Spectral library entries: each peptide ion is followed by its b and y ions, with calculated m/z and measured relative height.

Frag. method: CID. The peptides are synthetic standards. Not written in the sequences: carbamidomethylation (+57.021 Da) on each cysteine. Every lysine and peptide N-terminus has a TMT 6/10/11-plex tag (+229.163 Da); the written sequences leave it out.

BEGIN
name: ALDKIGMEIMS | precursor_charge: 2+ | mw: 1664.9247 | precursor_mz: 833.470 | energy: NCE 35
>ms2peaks
301.21,4% <b1>
414.29,4% <b2>
500.33,9% <b5(2+)>
528.84,7% <b6(2+)>
529.32,31% <b3>
594.36,15% <b7(2+)>
626.83,2% <y9(2+)>
658.89,78% <b8(2+)>
715.43,100% <b9(2+)>
780.36,62% <y7>
886.58,4% <b4>
999.66,4% <b5>
1137.62,24% <y8>
1187.72,2% <b7>
1252.65,4% <y9>
1316.76,2% <b8>
1365.73,2% <y10>
END

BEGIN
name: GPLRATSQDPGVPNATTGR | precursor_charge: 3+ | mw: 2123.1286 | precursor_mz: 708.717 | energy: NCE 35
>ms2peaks
520.81,2% <b8(2+)>
542.77,4% <y11(2+)>
578.32,100% <b9(2+)>
655.36,3% <b11(2+)>
716.37,7% <y7>
969.51,37% <y10>
1155.63,1% <b9>
END

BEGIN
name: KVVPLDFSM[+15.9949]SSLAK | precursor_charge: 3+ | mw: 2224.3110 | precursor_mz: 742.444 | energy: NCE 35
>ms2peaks
294.22,1% <b1(2+)>
343.75,7% <b2(2+)>
376.28,15% <y1>
393.29,12% <b3(2+)>
441.81,2% <b4(2+)>
447.31,22% <y2>
484.77,1% <y7(2+)>
498.35,3% <b5(2+)>
555.87,47% <b6(2+)>
558.30,2% <y8(2+)>
560.40,11% <y3>
587.43,2% <b1>
615.82,2% <y9(2+)>
629.40,13% <b7(2+)>
647.43,10% <y4>
672.92,15% <b8(2+)>
686.50,4% <b2>
720.88,100% <y11(2+)>
734.46,12% <y5>
746.44,2% <b9(2+)>
770.42,1% <y12(2+)>
785.56,11% <b3>
789.95,11% <b10(2+)>
819.95,2% <y13(2+)>
833.47,10% <b11(2+)>
881.50,22% <y6>
882.62,1% <b4>
890.01,11% <b12(2+)>
925.53,14% <b13(2+)>
968.53,4% <y7>
995.70,3% <b5>
1110.73,3% <b6>
1115.60,5% <y8>
1230.62,1% <y9>
1257.80,2% <b7>
1440.76,2% <y11>
END

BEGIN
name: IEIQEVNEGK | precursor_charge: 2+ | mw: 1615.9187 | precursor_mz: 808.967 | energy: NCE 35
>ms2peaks
343.25,35% <b1>
376.28,13% <y1>
433.30,67% <y2>
472.30,100% <b2>
562.34,23% <y3>
585.38,48% <b3>
676.38,74% <y4>
713.44,55% <b4>
775.45,70% <y5>
842.48,87% <b5>
904.49,51% <y6>
941.55,50% <b6>
1032.55,69% <y7>
1055.59,28% <b7>
1145.64,72% <y8>
1184.64,68% <b8>
1241.66,16% <b9>
1274.68,65% <y9>
END

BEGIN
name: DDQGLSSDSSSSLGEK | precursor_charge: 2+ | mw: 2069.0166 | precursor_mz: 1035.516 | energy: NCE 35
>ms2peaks
345.20,19% <b1>
376.28,23% <y1>
460.22,85% <b2>
505.32,6% <y2>
562.34,39% <y3>
569.79,1% <y9(2+)>
588.28,19% <b3>
645.30,30% <b4>
675.42,18% <y4>
713.37,1% <y12(2+)>
758.39,39% <b5>
762.46,18% <y5>
845.42,18% <b6>
849.49,20% <y6>
863.42,1% <y15(2+)>
932.45,9% <b7>
936.52,18% <y7>
1023.55,94% <y8>
1047.48,100% <b8>
1134.51,9% <b9>
1138.58,16% <y9>
1221.54,7% <b10>
1225.61,26% <y10>
1308.58,7% <b11>
1312.64,44% <y11>
1395.61,7% <b12>
1425.73,7% <y12>
1482.75,20% <y13>
1508.69,12% <b13>
1565.71,6% <b14>
1610.81,23% <y14>
1694.76,19% <b15>
1725.83,12% <y15>
END

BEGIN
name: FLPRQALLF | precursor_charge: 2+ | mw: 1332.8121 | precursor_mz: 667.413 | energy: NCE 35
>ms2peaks
279.17,4% <y2>
372.24,10% <b4(2+)>
377.24,19% <b1>
422.76,1% <y7(2+)>
436.27,5% <b5(2+)>
463.29,20% <y4>
471.79,14% <b6(2+)>
490.32,26% <b2>
528.33,52% <b7(2+)>
584.87,100% <b8(2+)>
587.38,1% <b3>
743.48,4% <b4>
747.45,2% <y6>
844.50,31% <y7>
942.57,3% <b6>
957.59,19% <y8>
1055.66,13% <b7>
1168.74,3% <b8>
END